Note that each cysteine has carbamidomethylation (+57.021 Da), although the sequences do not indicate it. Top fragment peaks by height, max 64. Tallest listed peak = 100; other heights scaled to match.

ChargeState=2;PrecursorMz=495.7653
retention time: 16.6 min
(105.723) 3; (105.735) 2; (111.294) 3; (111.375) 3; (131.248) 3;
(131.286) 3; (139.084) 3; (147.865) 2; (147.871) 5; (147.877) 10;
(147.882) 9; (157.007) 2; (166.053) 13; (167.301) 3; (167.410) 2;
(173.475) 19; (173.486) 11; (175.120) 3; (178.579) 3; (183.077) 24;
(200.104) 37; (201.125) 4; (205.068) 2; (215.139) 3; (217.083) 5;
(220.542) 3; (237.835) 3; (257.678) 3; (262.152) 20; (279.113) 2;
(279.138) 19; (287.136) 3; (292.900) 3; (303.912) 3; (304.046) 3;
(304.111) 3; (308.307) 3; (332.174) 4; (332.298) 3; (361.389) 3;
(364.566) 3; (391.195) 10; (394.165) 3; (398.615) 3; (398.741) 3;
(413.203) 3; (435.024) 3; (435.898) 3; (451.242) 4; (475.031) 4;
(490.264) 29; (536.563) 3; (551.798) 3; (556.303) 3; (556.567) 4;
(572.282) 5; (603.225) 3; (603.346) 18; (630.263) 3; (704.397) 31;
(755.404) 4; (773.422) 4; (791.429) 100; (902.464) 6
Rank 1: AQSTLVESR 99%
Modifications: none
Theoretical neutral mass: 989.5142 Da
Mass error: +1.9 ppm
Share of listed intensity explained: 58%
Backbone bonds with an ion: 7 of 8
Source protein: Type I secretion outer membrane protein, TolC family (DVU_1013, Q72DB6)
Neutral mass: 989.516 Da
Order not shown by the fragments: A1-Q2
Interpreted peaks: 175.120 = y1; 262.152 = y2; 391.195 = y3; 490.264 = y4; 603.346 = y5; 704.397 = y6; 791.429 = y7; 200.104 = b2; 287.136 = b3; 773.422 = y7-H2O; 902.464 = y8-NH3; 451.242 = y8-H2O^2+; 183.077 = b2-NH3; 215.139 = internal-TL; 217.083 = internal-ES

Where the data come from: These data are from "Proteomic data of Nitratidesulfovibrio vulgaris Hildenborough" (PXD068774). The sample derives from Nitratidesulfovibrio vulgaris str. Hildenborough. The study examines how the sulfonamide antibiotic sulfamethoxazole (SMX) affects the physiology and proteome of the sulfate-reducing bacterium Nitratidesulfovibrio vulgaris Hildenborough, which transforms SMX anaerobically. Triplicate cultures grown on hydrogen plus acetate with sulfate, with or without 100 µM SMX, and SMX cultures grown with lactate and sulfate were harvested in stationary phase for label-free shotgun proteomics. Sample details: strain: Hildenborough DSM 644; material: whole cell pellet; treatment: no sulfamethoxazole; dose: 0 µM; medium: hydrogen, acetate, sulfate; time: day 31, late stationary phase; extract: tryptic digest of crude extract. Protein cleavage by trypsin. Spectra were recorded on Orbitrap Fusion using HCD fragmentation.